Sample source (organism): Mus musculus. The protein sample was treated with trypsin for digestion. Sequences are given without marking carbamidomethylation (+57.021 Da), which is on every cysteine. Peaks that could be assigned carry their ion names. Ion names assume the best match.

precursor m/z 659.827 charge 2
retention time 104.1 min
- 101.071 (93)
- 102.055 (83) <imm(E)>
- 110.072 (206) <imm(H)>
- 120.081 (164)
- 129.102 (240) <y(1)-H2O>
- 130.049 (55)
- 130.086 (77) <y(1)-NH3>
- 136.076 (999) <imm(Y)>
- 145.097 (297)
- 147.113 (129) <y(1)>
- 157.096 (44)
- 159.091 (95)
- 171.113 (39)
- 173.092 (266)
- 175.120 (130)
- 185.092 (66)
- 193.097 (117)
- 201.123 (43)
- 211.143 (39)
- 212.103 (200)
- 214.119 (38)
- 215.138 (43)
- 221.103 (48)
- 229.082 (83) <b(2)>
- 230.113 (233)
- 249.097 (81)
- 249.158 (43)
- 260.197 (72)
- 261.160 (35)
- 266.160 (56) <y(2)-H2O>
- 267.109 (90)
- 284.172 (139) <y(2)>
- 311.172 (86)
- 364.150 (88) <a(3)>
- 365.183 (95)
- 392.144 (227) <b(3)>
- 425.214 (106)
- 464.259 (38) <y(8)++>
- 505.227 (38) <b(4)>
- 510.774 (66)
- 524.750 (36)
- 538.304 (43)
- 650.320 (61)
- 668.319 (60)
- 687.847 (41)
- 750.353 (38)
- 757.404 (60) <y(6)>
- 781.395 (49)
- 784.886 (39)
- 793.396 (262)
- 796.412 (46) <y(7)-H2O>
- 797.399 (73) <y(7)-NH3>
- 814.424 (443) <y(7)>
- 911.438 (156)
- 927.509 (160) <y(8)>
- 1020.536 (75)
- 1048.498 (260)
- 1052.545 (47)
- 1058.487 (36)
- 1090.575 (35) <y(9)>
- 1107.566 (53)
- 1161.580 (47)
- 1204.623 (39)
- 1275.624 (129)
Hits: {"(+27.99)-AEYLGSCLLHK": "fairly confident, 90%"}
PTMs: formylation on the N-terminus
Chemical formula: C58H91N15O18S
Matched intensity: 44%
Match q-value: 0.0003
From protein: Long-chain-fatty-acid--CoA ligase 5 (Acsl5, Q8JZR0)
Organism: Mus musculus